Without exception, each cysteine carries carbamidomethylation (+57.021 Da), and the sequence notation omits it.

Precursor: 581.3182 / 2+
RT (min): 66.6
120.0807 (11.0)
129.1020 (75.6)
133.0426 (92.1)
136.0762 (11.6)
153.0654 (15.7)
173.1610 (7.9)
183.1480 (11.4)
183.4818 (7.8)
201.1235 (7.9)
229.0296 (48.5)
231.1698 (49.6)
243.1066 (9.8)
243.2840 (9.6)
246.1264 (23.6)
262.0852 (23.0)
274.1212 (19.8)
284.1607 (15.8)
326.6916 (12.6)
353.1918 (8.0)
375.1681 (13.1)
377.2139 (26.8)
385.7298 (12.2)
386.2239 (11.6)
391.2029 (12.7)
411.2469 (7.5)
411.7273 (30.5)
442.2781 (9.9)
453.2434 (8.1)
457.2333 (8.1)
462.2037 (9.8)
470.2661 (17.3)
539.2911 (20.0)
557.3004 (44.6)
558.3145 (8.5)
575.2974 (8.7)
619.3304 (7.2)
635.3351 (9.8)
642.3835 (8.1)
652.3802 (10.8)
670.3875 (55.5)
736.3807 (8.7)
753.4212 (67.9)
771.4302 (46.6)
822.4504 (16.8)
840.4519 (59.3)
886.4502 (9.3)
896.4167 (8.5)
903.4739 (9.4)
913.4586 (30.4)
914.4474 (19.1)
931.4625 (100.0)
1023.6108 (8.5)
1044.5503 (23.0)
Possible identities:
- KNQVSLTCLV (confidence 99%)
Modified residues: only the fixed ones | Theoretical neutral mass: 1160.6223 Da | Intensity explained: 65% | Cleavages seen: 6 of 9 | Residues the ladder does not order: K1-V4
Peak labels: 133.0426 imm C(cam); 201.1235 int(SL); 231.1698 y2; 243.1066 int(NQ); 246.1264 int(CL-CO); 262.0852 int(TC); 274.1212 int(CL); 326.6916 b6-H2O^2; 353.1918 b3-H2O; 375.1681 int(LTC); 377.2139 b7-H2O^2; 386.2239 b7^2; 391.2029 y3; 442.2781 a4; 453.2434 b4-NH3; 457.2333 b8-H2O^2; 462.2037 int(SLTC); 470.2661 b4; 539.2911 b5-H2O; 557.3004 b5; 652.3802 b6-H2O; 670.3875 b6; 753.4212 b7-H2O; 771.4302 b7; 903.4739 a8; 913.4586 b8-H2O; 914.4474 b8-NH3; 931.4625 b8; 1044.5503 b9

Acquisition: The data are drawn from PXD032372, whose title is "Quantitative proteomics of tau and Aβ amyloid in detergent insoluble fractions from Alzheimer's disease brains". The sample under study is from Homo sapiens. Conditions of this sample: material: frontal cortex; clinical group: Alzheimer's disease. Cleaved with Lys-N. MS instrument: Orbitrap Eclipse | fragmentation: HCD.